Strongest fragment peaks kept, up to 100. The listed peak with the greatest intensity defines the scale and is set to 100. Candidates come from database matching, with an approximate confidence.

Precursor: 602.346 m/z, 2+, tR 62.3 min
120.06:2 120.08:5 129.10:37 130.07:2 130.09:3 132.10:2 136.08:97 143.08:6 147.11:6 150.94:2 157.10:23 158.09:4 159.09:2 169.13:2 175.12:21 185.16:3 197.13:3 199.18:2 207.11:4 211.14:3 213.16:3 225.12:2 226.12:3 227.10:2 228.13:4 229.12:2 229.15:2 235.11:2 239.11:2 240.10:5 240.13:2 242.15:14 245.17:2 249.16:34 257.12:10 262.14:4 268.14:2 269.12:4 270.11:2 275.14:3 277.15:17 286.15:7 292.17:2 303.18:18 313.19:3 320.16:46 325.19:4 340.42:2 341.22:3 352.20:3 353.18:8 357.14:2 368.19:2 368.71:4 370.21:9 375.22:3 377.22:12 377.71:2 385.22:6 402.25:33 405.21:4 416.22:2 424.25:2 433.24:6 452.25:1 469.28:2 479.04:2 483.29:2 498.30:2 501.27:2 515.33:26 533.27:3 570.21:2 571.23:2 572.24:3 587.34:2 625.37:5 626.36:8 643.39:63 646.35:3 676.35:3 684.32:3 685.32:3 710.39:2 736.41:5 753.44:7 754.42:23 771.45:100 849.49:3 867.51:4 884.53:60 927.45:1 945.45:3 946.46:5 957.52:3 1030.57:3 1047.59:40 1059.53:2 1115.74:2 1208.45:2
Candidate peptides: {"[Carbamyl]-LYIQQIVQR": "99%"}
Chemical formula: C54H90N16O15
Monoisotopic mass: 1202.6772 Da
Intensity explained: 79%
Protein match: E3 ubiquitin-protein ligase RNF213 (RNF213, Q63HN8)
Protein's organism: Homo sapiens
Order not shown by the fragments: none
Matched peaks: 175.12 (y1), 303.18 (y2), 402.25 (y3), 515.33 (y4), 643.39 (y5), 771.45 (y6), 884.53 (y7), 1047.59 (y8), 157.10 (b1), 320.16 (b2), 433.24 (b3), 158.09 (y1-NH3), 286.15 (y2-NH3), 385.22 (y3-NH3), 498.30 (y4-NH3), 626.36 (y5-NH3), 754.42 (y6-NH3), 377.71 (y6-NH3²⁺), 867.51 (y7-NH3), 1030.57 (y8-NH3), 129.10 (a1), 292.17 (a2), 185.16 (int(IV-CO)), 213.16 (int(IV)), 228.13 (int(VQ)), 242.15 (int(IQ)), 249.16 (int(YI-CO)), 257.12 (int(QQ)), 277.15 (int(YI)), 341.22 (int(QIV)), 370.21 (int(IQQ)), 405.21 (int(YIQ)), 469.28 (int(QQIV)), 483.29 (int(IQQI)), 533.27 (int(YIQQ)), 136.08 (imm. Y)

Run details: The sample was sourced from Homo sapiens. Experimental condition: clinical group: histologically normal; time: adult; material: monocytes; extract: basic reversed-phase peptide fractionation; method: basic reversed-phase fractionation, LTQ Orbitrap Elite; fraction: 17. The digesting enzyme was trypsin. The spectra were recorded with HCD fragmentation.